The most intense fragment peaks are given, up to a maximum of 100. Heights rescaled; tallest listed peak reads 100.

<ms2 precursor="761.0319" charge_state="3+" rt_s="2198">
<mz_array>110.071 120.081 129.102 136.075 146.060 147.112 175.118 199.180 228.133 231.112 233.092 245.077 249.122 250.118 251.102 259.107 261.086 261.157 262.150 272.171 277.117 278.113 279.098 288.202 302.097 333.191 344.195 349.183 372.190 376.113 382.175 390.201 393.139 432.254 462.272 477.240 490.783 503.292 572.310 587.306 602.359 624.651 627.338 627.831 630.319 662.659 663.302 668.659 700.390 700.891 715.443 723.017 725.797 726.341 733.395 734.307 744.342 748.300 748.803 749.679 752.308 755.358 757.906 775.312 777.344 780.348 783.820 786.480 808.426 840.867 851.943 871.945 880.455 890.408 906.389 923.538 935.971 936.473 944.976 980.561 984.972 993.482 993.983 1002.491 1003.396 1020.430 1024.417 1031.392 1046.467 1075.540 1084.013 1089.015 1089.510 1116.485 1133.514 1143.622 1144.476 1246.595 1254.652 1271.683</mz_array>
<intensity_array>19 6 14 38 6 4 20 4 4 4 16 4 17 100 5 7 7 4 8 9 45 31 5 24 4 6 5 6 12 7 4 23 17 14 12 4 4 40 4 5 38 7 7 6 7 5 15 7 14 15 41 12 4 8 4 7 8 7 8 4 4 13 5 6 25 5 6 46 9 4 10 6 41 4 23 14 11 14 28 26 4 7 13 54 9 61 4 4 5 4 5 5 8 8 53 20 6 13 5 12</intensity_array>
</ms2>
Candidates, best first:
#1 NYDEGSTDKQYGHALVAGISR (99%)
Modified residues: none; Calculated mass: 2280.0771 Da; Precursor mass error: -1.4 ppm; Explained intensity: 62%; Bond coverage: 19 of 20; Order not fixed by the main ion series: G18-I19
Labelled peaks: y1 175.118, y2 262.150, y4 432.254, y5 503.292, y6 602.359, y7 715.443, y8 786.480, y9 923.538, y9^2 462.272, y10 980.561, y10^2 490.783, y11 1143.622, y11^2 572.310, y12 1271.683, y13^2 700.390, y14^2 757.906, y15^2 808.426, y16^2 851.943, y17^2 880.455, y18^2 944.976, y18^3 630.319, y19^2 1002.491, y19^3 668.659, y20^2 1084.013, y20^3 723.017, b2 278.113, b3 393.139, b13^2 748.300, b14^2 783.820, y12-NH3 1254.652, y12-H2O^2 627.338, y12-NH3^2 627.831, y17-NH3^2 871.945, y18-H2O^2 935.971, y19-H2O^2 993.482, y19-NH3^2 993.983, b2-NH3 261.086, b3-NH3 376.113, b14-NH3^2 775.312, a2 250.118, p-NH3^3 755.358, int VAG 228.133, int DE 245.077, int YD-CO 251.102, int YD 279.098, int DEG 302.097, int KQYG 477.240, imm(H) 110.071, imm(Y) 136.075, y13^2+i 700.891, b13^2+i 748.803, y18-H2O^2+i 936.473

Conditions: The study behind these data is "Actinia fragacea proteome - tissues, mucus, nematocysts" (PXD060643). Derived from Actinia fragacea. Sample conditions: material: nematocysts; extract: SDT buffer protein extract, trypsin digest. The proteins were cleaved with trypsin. MS/MS acquired on Q Exactive HF.